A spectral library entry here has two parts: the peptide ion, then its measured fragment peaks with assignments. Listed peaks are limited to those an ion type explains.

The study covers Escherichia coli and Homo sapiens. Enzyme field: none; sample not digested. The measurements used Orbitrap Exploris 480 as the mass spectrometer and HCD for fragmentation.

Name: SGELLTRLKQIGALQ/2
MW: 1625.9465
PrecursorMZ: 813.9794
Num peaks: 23
130.050 318 y1-NH3
145.061 200 b2
147.077 999 y1
242.151 341 y2-H2O
243.132 172 y2-NH3
260.161 656 y2
274.104 823 b3
387.188 419 b4
500.270 146 b5
501.303 173 y5
563.834 154 b10++
684.409 226 b13++
740.947 290 b14++
741.452 303 b14++ 13C
757.429 375 b7
805.476 292 parent-NH3++
870.510 407 b8
998.604 542 b9
1126.660 433 b10
1211.749 216 a11
1239.747 397 b11
1240.756 412 b11 13C
1367.804 269 b13
Probability correct: 99%